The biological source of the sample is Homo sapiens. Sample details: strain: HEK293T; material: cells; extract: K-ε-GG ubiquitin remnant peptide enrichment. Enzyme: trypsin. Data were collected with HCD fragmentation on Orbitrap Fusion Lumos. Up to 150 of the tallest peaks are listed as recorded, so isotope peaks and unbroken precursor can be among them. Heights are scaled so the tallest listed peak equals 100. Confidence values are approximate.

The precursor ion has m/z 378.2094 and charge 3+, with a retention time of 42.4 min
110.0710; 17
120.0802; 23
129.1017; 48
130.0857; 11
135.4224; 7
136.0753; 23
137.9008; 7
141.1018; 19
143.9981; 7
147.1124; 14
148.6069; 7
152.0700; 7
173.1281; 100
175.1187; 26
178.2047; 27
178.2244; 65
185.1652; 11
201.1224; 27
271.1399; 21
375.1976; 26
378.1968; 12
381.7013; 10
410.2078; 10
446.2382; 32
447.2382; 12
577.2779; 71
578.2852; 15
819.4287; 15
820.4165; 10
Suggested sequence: TVLK[+114.0429]MAAER - secure, 99%
Modified residues: a diglycine remnant of ubiquitin on K4 | Theoretical neutral mass: 1131.6070 Da | Mass error: -0.6 ppm | Matched intensity: 49% | Bonds covered: 6 of 8 | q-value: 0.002 | Observed mass: 1131.606 Da | Order taken from the database: T1-V2, A7-E8
Assignments:
173.1281	a2
175.1187	y1
201.1224	b2
375.1976	y3
410.2078	y6++
446.2382	y4
447.2382	y4 13C
577.2779	y5
578.2852	y5 13C
819.4287	y6